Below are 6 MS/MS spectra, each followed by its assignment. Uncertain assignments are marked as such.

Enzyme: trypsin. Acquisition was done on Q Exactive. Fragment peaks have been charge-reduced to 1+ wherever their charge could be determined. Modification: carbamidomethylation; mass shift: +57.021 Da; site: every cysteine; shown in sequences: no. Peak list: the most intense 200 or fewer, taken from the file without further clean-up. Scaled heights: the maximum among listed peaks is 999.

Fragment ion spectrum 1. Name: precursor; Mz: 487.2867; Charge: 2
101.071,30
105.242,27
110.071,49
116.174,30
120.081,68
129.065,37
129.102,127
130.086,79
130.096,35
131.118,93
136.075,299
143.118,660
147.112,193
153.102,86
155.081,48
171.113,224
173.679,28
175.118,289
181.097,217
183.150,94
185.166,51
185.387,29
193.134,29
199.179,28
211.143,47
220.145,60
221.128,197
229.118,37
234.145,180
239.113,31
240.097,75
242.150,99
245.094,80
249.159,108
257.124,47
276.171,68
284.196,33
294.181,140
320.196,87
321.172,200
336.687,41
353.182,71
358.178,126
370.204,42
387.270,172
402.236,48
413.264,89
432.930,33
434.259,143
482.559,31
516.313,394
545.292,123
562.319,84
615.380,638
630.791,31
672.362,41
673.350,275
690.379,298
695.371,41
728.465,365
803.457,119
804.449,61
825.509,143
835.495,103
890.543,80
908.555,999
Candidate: M(ox)PLVEVIR at M+1 - 85% / AVLQSIQSK - 5%
PTMs: oxidation on M1
Cleavages seen: 6 of 7
Marked peaks (first sequence): 175.118 y1, 181.097 b2-CH4SO, 245.094 b2, 294.181 b3-CH4SO, 358.178 b3, 387.270 y3, 413.264 y7^2+, 516.313 y4, 615.380 y5, 728.465 y6, 825.509 y7

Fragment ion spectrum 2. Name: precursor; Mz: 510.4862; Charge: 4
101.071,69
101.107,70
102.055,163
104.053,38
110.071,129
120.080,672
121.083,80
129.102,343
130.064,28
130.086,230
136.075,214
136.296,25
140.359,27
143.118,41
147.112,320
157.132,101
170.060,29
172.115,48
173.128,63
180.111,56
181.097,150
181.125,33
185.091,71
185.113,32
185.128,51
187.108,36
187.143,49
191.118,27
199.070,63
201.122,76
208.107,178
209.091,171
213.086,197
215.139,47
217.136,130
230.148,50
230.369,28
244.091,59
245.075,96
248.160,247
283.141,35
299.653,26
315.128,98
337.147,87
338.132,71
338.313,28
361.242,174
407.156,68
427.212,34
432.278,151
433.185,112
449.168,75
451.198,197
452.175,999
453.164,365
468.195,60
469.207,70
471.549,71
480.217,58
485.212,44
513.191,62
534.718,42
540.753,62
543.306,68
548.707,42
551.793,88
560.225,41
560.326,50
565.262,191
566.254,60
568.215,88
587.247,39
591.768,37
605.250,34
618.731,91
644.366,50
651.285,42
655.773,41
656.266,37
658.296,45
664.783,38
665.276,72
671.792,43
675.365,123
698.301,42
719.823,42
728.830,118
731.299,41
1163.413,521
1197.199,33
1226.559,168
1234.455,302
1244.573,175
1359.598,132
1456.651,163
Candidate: QPEDIPDFAEAIDQALTK, carrying a calcium ion in place of two protons (+37.947 Da) at an undetermined site - 40%
Marked peaks: 101.071 a1, 101.107 Imm-K, 102.055 Imm-E, 120.080 Imm-F, 121.083 Imm-F 13C, 129.102 y1-H2O, 130.086 y1-NH3, 147.112 y1, 157.132 internal AI-CO, 181.125 y3^2+, 185.091 internal PD-CO, 185.128 internal AI, 187.143 internal LT-CO, 208.107 b2-H2O, 209.091 b2-NH3, 213.086 internal PD, 215.139 internal LT, 230.148 y2-H2O, 244.091 internal DQ, 245.075 internal ED, 248.160 y2, 315.128 internal DQA, 337.147 b3-H2O, 338.132 b3-NH3, 361.242 y3, 432.278 y4, 452.175 b4-H2O, 453.164 b4-NH3, 540.753 y10-NH3^2+, 543.306 y5-NH3, 565.262 b5-H2O, 671.792 y12-NH3^2+, 675.365 y6, 719.823 y13-H2O^2+, 728.830 y13^2+, 1163.413 b10-NH3, 1226.559 y11-H2O, 1234.455 b11-NH3, 1244.573 y11, 1359.598 y12, 1456.651 y13

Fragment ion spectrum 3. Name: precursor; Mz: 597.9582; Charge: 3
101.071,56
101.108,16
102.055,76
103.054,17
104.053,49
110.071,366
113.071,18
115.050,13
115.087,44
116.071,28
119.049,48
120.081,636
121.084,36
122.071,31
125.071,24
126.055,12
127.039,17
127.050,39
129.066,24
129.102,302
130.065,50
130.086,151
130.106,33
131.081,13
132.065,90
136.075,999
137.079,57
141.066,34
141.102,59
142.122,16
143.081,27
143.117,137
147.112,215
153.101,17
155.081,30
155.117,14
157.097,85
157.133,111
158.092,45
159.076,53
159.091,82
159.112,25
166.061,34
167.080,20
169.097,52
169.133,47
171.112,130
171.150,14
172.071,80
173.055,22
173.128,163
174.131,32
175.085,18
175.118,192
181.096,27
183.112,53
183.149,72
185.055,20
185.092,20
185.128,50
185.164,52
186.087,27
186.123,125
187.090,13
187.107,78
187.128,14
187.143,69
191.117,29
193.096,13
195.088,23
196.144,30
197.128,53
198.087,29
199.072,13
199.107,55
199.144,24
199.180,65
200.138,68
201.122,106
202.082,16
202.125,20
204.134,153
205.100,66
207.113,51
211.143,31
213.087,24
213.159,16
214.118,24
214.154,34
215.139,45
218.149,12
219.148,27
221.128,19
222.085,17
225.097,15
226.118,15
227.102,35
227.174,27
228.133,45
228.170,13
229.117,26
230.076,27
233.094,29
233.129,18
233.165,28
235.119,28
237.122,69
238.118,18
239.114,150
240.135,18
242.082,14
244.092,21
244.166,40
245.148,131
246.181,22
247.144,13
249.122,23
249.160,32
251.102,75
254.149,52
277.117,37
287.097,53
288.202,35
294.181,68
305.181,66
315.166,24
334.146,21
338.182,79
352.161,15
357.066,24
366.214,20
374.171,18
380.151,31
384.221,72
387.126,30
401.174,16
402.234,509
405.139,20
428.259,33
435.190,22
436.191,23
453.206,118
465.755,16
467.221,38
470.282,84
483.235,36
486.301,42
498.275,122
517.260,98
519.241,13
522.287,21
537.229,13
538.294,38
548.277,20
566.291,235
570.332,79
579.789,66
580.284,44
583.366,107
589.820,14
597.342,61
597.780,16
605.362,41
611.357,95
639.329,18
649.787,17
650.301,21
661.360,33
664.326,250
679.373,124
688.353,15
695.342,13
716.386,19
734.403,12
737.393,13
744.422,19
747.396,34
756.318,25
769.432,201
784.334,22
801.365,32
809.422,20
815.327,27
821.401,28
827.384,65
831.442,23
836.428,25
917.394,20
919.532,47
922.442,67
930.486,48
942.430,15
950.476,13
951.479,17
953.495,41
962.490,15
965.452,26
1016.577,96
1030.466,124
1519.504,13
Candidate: THVDLLGNDYFDPTGK - 99%
PTMs: none
Cleavages seen: 12 of 15
Marked peaks: 101.108 Imm-K, 110.071 Imm-H, 120.081 Imm-F, 121.084 Imm-F 13C, 129.102 y1-H2O, 130.086 y1-NH3, 130.106 y1-H2O 13C, 131.081 internal TG-CO, 136.075 Imm-Y, 137.079 Imm-Y 13C, 141.066 internal TG-H2O, 143.117 internal LG-CO, 147.112 y1, 159.076 internal TG, 171.112 internal LG, 172.071 internal GN, 181.096 internal PT-H2O, 185.092 internal DP-CO, 186.123 y2-H2O, 187.107 y2-NH3, 187.128 y2-H2O 13C, 199.107 internal PT, 199.180 internal LL-CO, 201.122 internal DL-CO, 202.082 internal ND-CO, 202.125 internal DL-CO 13C, 204.134 y2, 213.087 internal DP, 227.174 internal LL, 229.117 internal DL, 230.076 internal ND, 239.114 b2, 287.097 internal GND, 305.181 y3, 338.182 b3, 352.161 internal HVD, 384.221 y4-H2O, 402.234 y4, 453.206 b4, 483.235 b9^2+, 517.260 y5, 538.294 a5, 548.277 b5-H2O, 566.291 b5, 661.360 b6-H2O, 664.326 y6, 679.373 b6, 827.384 y7

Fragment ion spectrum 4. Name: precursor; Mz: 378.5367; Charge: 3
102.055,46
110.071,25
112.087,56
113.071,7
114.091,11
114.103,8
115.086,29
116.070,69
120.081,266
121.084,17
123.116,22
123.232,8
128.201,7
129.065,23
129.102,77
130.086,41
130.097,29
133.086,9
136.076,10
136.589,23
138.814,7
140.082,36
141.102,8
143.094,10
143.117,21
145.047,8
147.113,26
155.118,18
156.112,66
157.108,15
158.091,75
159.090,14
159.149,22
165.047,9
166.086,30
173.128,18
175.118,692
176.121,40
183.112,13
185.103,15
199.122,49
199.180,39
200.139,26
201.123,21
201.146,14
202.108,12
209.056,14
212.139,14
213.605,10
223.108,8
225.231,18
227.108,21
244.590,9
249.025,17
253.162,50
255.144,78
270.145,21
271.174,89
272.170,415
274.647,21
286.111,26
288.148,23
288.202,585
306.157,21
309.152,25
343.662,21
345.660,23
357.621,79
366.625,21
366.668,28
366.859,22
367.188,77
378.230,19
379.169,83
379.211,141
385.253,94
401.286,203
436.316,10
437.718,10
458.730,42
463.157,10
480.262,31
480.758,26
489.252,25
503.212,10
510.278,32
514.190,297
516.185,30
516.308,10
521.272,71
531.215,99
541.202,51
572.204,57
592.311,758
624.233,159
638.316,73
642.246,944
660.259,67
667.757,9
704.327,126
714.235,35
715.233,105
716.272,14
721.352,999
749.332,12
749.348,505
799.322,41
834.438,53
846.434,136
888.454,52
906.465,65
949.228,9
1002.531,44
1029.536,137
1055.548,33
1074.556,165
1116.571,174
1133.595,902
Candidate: NIGLLAELPR, carrying a calcium ion in place of two protons (+37.947 Da) at an undetermined site - 85%
Marked peaks: 112.087 Imm-R-NH3, 136.589 y2^2+, 157.108 y1-H2O, 158.091 y1-NH3, 175.118 y1, 176.121 y1 13C, 200.139 a2, 255.144 y2-NH3, 272.170 y2, 385.253 y3, 510.278 y9^2+, 721.352 a7, 749.348 b7, 888.454 y8-H2O, 906.465 y8, 1002.531 y9-NH3, 1133.595 p

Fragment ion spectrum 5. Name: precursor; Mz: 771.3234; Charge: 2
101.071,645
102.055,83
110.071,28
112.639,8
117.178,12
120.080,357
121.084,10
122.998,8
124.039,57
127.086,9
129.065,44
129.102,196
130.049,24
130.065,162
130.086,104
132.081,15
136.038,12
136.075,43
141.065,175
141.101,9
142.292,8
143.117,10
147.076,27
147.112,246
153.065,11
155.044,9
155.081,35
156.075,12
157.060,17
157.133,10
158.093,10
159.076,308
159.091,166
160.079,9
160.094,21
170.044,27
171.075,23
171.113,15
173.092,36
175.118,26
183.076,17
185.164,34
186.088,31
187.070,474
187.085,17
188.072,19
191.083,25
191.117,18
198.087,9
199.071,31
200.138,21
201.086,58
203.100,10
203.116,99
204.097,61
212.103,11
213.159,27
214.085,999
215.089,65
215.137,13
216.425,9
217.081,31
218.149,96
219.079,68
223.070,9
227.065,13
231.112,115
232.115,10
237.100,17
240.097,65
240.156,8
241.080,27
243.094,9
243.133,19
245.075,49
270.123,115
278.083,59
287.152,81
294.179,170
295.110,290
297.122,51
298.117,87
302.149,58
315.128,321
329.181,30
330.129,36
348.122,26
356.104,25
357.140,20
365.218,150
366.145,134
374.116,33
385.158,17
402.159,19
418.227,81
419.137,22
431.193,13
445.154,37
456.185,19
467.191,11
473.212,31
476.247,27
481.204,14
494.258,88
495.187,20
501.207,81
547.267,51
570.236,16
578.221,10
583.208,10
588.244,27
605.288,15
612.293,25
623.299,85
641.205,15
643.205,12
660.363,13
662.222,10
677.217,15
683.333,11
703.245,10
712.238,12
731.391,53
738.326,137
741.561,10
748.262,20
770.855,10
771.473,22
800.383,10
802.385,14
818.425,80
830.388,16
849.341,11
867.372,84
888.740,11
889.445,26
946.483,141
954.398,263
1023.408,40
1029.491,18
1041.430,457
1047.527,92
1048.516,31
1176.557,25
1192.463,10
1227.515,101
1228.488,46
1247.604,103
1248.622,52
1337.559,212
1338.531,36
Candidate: GEQWSSEDEEAFK - 75%
Marked peaks: 101.071 Imm-Q, 102.055 Imm-E, 120.080 Imm-F, 121.084 Imm-F 13C, 129.102 y1-H2O, 130.086 y1-NH3, 147.112 y1, 159.076 a2, 159.091 Imm-W, 160.079 a2 13C, 160.094 Imm-W 13C, 173.092 internal EA-CO, 183.076 internal EA-H2O, 187.070 b2, 188.072 b2 13C, 199.071 internal SE-H2O, 201.086 internal EA, 217.081 internal SE, 227.065 internal ED-H2O, 245.075 internal ED, 294.179 y2, 315.128 b3, 330.129 internal EEA, 356.104 internal EDE-H2O, 365.218 y3, 374.116 internal EDE, 419.137 internal SSED, 445.154 internal DEEA, 473.212 a4, 476.247 y4-H2O, 494.258 y4, 501.207 b4, 588.244 b5, 605.288 y5-H2O, 623.299 y5, 738.326 y6, 867.372 y7, 954.398 y8, 1041.430 y9, 1227.515 y10, 1337.559 y11-H2O, 1338.531 y11-NH3

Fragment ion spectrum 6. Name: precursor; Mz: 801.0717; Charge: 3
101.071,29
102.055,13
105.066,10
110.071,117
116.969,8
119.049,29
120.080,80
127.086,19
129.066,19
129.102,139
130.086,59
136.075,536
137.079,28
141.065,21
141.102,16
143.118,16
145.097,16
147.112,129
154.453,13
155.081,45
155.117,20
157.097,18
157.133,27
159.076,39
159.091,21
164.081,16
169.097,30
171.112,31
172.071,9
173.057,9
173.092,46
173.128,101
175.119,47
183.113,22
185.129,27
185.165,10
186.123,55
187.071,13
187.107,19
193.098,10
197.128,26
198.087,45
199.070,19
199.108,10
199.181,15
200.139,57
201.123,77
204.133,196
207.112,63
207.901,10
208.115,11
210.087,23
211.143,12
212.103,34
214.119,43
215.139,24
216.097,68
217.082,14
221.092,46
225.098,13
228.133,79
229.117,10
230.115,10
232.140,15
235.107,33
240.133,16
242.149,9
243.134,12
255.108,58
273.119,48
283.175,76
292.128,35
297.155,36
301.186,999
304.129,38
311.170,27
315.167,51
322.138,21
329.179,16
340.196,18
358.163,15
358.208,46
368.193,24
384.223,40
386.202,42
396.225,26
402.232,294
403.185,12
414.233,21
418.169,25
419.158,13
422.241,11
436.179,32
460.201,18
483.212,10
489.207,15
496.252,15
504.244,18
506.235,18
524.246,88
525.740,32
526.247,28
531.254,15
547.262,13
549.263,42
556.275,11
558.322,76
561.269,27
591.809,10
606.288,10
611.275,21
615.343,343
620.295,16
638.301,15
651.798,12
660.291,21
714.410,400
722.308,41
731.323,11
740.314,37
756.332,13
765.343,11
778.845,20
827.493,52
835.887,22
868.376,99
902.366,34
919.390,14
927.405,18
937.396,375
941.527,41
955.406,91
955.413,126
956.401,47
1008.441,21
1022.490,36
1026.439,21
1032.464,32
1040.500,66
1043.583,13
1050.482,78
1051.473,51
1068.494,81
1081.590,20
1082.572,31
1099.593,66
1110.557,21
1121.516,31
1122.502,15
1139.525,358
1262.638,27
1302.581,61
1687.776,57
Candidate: unidentified